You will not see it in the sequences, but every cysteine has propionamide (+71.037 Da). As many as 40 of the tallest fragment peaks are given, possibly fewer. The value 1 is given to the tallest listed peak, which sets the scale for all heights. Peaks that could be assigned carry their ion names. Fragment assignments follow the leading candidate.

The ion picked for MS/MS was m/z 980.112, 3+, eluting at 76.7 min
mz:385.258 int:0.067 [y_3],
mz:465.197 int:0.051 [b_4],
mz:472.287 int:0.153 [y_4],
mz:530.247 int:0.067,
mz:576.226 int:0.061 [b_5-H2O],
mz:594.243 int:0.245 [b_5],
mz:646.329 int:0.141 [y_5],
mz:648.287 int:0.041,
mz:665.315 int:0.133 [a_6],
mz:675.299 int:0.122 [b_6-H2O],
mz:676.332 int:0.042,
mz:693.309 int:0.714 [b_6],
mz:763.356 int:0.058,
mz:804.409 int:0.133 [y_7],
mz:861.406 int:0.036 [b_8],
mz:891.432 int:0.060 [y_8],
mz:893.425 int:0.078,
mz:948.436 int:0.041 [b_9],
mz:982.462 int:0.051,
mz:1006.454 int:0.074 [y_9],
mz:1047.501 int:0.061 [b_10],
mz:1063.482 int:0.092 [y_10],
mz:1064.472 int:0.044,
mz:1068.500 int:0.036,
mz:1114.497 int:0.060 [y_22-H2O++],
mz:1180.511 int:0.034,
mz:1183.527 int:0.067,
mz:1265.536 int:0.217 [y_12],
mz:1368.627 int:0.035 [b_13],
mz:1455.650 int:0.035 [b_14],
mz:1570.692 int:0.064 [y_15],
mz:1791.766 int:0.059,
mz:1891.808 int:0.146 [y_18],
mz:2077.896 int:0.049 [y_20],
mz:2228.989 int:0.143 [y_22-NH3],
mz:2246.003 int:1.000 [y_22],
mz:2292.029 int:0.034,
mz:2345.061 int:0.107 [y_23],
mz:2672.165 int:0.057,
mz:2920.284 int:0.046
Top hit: YSDVEVPASVTGYSFASDGDSGTCSPLR
Estimated confidence: high
Competing matches: none in contention
Chemical formula: C125H188N32O48S
Monoisotopic mass: 2937.2974 Da
Matched intensity: 85%
Bonds covered: 16 of 27
Protein: Alpha-adducin (ADD1, P35611)
Position in protein: 407-434
Species: Homo sapiens
Order not fixed by the main ion series: Y1-V4, P7-A8, T11-Y13, F15-A16, S17-D18, G22-T23, P26-R28

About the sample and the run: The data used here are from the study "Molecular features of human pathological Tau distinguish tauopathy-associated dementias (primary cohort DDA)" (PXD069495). Organism of origin: Homo sapiens. Recorded for this sample: material: cerebral cortex; clinical group: Alzheimer disease; extract: sarkosyl-insoluble fraction. The digestion used trypsin. Measurements were performed with timsTOF Pro as the instrument.